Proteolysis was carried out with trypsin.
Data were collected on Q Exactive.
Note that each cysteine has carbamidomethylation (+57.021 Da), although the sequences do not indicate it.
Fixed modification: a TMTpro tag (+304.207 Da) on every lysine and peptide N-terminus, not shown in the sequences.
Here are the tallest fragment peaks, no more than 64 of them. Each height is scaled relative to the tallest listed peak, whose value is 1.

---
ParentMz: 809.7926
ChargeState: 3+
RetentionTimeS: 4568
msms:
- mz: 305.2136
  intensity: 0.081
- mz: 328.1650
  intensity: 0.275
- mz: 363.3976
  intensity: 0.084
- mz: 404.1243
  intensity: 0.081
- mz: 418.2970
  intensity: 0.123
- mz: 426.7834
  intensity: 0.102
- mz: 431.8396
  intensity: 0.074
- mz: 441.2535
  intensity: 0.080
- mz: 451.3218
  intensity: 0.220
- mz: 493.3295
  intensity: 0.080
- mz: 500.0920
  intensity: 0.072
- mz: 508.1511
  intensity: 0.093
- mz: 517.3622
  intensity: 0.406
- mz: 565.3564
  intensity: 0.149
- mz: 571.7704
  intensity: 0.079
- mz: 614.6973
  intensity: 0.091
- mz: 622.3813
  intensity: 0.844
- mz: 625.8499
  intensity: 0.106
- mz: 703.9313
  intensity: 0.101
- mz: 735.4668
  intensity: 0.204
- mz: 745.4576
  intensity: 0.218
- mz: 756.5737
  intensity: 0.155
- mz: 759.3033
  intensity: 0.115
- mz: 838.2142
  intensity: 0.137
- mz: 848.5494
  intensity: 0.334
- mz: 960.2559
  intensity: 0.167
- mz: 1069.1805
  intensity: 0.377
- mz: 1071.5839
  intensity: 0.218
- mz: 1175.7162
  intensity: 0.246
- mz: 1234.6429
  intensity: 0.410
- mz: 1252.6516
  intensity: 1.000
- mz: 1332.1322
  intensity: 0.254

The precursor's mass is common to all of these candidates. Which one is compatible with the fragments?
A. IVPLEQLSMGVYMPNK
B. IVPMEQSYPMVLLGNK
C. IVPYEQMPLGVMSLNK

Option B. In terms of matched b and y ions, the counts are 4 for A, 10 for B and 4 for C.

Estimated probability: 0.99
Peak labels:
y1+: 451.32
y2+: 565.36
y3+: 622.38
y4+: 735.47
y5+: 848.55
y8+: 1175.72
b1+: 418.30
b2+: 517.36
b4+: 745.46
b8+: 1252.65
b7-H2O+: 1071.58
b8-H2O+: 1234.64
VPM internal: 328.17
PMVL internal: 441.25
tag ion: 305.21